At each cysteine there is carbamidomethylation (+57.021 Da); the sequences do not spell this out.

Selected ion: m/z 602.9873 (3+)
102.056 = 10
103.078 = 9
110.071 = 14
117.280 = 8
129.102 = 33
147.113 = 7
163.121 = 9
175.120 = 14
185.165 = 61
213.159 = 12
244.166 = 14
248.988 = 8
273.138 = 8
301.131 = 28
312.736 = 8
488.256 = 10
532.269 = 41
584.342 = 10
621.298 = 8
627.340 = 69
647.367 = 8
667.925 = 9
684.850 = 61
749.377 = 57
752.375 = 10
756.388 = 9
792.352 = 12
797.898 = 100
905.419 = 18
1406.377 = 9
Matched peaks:
175.120 → y1
756.388 → y6
627.340 → y12++
684.850 → y13++
749.377 → y14++
797.898 → y15++
532.269 → y15+++
213.159 → b2
185.165 → a2
102.056 → imm(E)
Candidate: VIPEDGAAARAPEQVQR
Reliability: 90%
Modified residues: none
Formula: C76H127N25O26
Matched intensity: 64%
Species: Homo sapiens
Neutral mass: 1805.940 Da

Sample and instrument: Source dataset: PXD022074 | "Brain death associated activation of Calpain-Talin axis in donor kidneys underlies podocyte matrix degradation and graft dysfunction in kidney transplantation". The sample analysed here came from Homo sapiens. Conditions of this sample: run type: fraction series; material: kidney cortex biopsy, pooled; fraction: gel slice 07. enzyme=trypsin. The peptides were measured on Q Exactive HF.